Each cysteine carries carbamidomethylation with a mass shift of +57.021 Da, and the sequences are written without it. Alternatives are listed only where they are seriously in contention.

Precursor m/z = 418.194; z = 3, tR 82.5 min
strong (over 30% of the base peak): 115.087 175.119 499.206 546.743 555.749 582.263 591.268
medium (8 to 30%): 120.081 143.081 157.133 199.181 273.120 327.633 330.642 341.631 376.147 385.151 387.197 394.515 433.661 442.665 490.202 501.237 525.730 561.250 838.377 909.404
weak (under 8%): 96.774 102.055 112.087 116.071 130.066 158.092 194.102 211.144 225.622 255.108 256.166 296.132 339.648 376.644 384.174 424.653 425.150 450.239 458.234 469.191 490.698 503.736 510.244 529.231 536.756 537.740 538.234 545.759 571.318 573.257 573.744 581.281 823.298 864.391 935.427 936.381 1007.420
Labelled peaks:
y1	175.119
a2	115.087
y9(2+)	555.749
y9-H2O(2+)	546.743
y8(2+)	499.206
y10(2+)	591.268
y10-H2O(2+)	582.263
y8-H2O(2+)	490.202
b2	143.081
y7(2+)	442.665
y3	387.197
y10(3+)	394.515
y7-H2O(2+)	433.661
y2-NH3	273.120
y4	458.234
Imm-R-NH3	112.087
y5	571.318
y1-NH3	158.092
y8-NH3(2+)	490.698
y3(2+)	194.102
b3	256.166
Top candidate: AALIDCLAPDR + a calcium ion in place of two protons (+37.947 Da) (site open) (probable, 90%)
Source protein: Outer membrane protein A (ompA, P0A911); Position in protein: 318-328; Protein's organism: Escherichia coli; Measured neutral mass: 1251.560 Da

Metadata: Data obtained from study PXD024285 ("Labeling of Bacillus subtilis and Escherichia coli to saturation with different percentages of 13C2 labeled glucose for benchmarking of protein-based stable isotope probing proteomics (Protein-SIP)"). Species in the dataset: Escherichia coli and Bacillus subtilis subsp. subtilis 6051-HGW. Experimental condition: strain: K12; material: cells; medium: M9 minimal medium with glucose; treatment: glucose-2-13C labeling; dose: 0% 13C2 glucose (natural abundance). Digestion was done with trypsin. Instrument: Q Exactive Plus; fragmentation: HCD.